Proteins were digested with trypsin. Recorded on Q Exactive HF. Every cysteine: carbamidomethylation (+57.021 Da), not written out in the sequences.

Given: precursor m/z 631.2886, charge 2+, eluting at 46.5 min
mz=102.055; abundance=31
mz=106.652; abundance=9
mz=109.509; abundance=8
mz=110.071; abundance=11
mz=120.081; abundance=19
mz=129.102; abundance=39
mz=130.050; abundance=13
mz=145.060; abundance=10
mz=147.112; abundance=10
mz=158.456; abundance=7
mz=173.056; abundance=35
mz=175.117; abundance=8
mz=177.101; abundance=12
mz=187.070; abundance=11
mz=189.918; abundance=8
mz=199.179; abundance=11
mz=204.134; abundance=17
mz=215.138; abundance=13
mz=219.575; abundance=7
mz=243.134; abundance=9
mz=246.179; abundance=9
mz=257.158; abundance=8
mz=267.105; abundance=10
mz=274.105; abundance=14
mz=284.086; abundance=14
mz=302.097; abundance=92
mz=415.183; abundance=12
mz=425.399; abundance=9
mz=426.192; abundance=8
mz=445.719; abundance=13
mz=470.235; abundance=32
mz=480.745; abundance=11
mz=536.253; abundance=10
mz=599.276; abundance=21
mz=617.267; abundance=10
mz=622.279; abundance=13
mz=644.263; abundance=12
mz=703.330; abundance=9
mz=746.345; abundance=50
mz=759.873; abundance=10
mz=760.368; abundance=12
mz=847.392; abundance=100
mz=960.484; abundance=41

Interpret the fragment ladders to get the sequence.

For the precursor at m/z 631.2886 in charge state 2+, the neutral mass is 1260.563 Da.

y ions, from the C-terminus, starting at water plus a proton (19.018):
y1 147.112: +128.094 = K
y2 204.134: +57.022 = G
y4 470.235: +266.101 = a gap that could be E + H
y5 599.276: +129.041 = E
y6 746.345: +147.069 = F
y7 847.392: +101.047 = T
y8 960.484: +113.092 = L/I
MH+ exceeds the last y ion by 301.09, corresponding to residues not identified by this step

The b series goes from the N-terminus, and its starting value is a proton (1.007):
b2 173.056: +172.049 = a gap that could be D + G
b3 302.097: +129.041 = E
b4 415.183: +113.086 = L/I

Putting the steps together: [gap 172.049]ELTFE[gap 266.101]GK. This is not a full sequence. I and L are not distinguished.

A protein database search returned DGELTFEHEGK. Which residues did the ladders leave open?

172.049 Da is DG, whose residues add up to 172.048.
266.101 Da is HE, whose residues add up to 266.102.
Total: 1260.562 Da calculated, 1260.563 Da from the precursor.

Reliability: near certain, 99%
Peak assignments:
847.392  y7
302.097  b3
746.345  y6
960.484  y8
129.102  y1-18
173.056  b2
470.235  y4
102.055  Imm-E
599.276  y5
120.081  Imm-F
204.134  y2
284.086  b3-18
274.105  a3
622.279  prec-18^2
215.138  LT internal
415.183  b4
187.070  GE internal
480.745  y8^2
110.071  Imm-H
147.112  y1
536.253  y9-18^2
145.060  a2
243.134  EL internal